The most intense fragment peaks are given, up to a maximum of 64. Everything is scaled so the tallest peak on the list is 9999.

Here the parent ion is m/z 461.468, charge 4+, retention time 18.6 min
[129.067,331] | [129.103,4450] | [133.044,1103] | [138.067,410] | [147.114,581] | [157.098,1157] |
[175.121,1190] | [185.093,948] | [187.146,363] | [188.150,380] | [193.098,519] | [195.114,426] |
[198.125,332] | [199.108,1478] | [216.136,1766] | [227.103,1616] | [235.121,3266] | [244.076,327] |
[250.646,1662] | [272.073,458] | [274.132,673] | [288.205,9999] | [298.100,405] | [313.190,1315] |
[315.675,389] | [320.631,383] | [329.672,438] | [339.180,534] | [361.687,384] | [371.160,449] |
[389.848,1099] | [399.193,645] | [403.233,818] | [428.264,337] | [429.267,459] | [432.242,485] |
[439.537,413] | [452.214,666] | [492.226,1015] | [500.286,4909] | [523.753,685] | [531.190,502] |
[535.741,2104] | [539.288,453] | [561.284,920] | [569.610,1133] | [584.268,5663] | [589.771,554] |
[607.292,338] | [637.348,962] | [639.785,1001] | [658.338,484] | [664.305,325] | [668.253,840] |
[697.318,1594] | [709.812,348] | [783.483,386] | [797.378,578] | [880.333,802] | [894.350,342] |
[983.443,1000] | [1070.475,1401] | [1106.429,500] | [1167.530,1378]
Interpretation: HPSKPEPSGEC[+57.0215]HPDLR
Conf.: 0.99
Elemental formula: C77H119N25O26S; Cleavages seen: 11 of 15; Taxon: Trichoplusia ni; Observed mass: 1841.843 Da; Residues the ladder does not order: H1-P2, S3-K4, P5-E6, G9-E10
Marked peaks:
133.044  immonium C(cam)
157.098  PS-CO internal
175.121  y1
185.093  PS internal
198.125  SK-H2O internal
199.108  PE-CO internal
216.136  SK internal
227.103  PE internal
235.121  b2
250.646  y4²⁺
288.205  y2
298.100  C[+57.0215]H internal
313.190  PSK internal
329.672  b6-H2O²⁺
371.160  EPSG internal
389.848  y10³⁺
399.193  y6²⁺
403.233  y3
432.242  b4-H2O
492.226  y8²⁺
500.286  y4
523.753  b10²⁺
531.190  PSGEC[+57.0215] internal
535.741  y9²⁺
539.288  PSKPE internal
584.268  y10²⁺
637.348  y5
639.785  y11-H2O²⁺
658.338  b6-H2O
668.253  PSGEC[+57.0215]H internal
697.318  y12²⁺
797.378  y6
983.443  y8
1070.475  y9
1167.530  y10

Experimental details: Sample organism: Trichoplusia ni. Sample conditions: strain: High Five cells; material: purified recombinant human UBR4/KCMF1/CALM1 complex with copurified insect proteins; extract: HisTrap affinity and size-exclusion purification. The proteins underwent trypsin digestion. Precursors were fragmented using HCD; instrument: Orbitrap Exploris 480.